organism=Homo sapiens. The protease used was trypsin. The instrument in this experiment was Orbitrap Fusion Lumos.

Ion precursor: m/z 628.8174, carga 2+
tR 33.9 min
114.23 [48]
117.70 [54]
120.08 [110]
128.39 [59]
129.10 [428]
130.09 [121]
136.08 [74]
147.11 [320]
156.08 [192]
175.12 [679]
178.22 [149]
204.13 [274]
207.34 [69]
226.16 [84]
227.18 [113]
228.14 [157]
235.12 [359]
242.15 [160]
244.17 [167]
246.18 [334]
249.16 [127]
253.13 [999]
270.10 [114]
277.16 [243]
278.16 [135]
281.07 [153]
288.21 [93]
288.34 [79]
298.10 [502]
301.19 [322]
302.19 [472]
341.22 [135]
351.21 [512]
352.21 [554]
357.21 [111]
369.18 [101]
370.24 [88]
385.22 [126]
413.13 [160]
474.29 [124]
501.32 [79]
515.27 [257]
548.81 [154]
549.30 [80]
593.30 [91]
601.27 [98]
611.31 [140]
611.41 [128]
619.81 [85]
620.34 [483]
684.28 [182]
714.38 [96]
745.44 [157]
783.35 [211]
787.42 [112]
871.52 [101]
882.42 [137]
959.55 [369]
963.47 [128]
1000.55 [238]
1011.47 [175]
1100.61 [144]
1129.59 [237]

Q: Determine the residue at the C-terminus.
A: Residue: lysine (K).

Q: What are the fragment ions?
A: 129.10: y1-H2O | 130.09: y1-NH3 | 147.11: y1 | 246.18: y2 | 270.10: a2 | 298.10: b2 | 357.21: y3-H2O | 413.13: b3 | 474.29: y4 | 548.81: y10 2+ | 619.81: precursor-H2O 2+ | 684.28: b6 | 745.44: y7 | 783.35: b7 | 882.42: b8 | 959.55: y9 | 1011.47: b9

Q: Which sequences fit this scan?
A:
* C(cam)HDVTAVVEVK - firm